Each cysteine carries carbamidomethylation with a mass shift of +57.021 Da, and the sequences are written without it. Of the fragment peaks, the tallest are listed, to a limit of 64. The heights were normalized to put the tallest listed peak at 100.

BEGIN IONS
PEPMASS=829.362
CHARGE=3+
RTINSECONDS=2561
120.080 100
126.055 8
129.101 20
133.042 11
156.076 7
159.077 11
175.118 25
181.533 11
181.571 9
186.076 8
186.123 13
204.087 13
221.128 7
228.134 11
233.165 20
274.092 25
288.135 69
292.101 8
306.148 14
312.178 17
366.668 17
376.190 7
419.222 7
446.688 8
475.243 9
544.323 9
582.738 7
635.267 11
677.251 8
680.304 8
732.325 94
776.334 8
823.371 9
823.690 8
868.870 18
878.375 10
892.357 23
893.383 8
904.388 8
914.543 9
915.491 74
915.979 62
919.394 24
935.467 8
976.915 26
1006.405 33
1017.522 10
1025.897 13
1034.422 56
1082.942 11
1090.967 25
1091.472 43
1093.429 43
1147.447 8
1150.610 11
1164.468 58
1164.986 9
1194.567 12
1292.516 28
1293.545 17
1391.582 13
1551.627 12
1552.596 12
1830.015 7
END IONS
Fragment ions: {"175.12": "y1 +R", "312.18": "y2 +H", "475.24": "y3 +Y", "635.27": "y4 +C", "732.33": "y5 +P", "366.67": "y5^2+", "892.36": "y6 +C", "446.69": "y6^2+", "1006.41": "y7 +N", "1093.43": "y8 +S", "1164.47": "y9 +A", "582.74": "y9^2+", "1292.52": "y10 +Q", "1391.58": "y11 +V", "1551.63": "y12 +C", "868.87": "y14^2+ +GK", "919.39": "y15^2+ +T", "976.92": "y16^2+ +D", "1034.42": "y17^2+ +D", "1090.97": "y18^2+ +L", "159.08": "b2 +GT", "306.15": "b3 +F", "419.22": "b4 +L", "1194.57": "b11", "1147.45": "y9-NH3", "1025.90": "y17-NH3^2+", "288.14": "b3-H2O", "823.37": "precursor-H2O^3+", "823.69": "precursor-NH3^3+", "186.12": "internal-GK", "228.13": "internal-VQ", "376.19": "internal-FLD", "120.08": "F immonium", "133.04": "C(cam) immonium", "1091.47": "y18^2+ 13C"}
Best hit: GTFLDDTGKCVQASNCPCYHR - 99%
Modified residues: only the fixed ones
Protein match: Mucin-5AC (MUC5AC, P98088)
Location: 746-766
Protein's organism: Homo sapiens
Order not fixed by the main ion series: G1-T2, G8-K9

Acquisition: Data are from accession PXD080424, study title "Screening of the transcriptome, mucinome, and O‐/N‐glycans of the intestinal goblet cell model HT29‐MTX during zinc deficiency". Derived from Homo sapiens. Digestion protease: trypsin. Precursors were fragmented using HCD; instrument: Orbitrap Eclipse.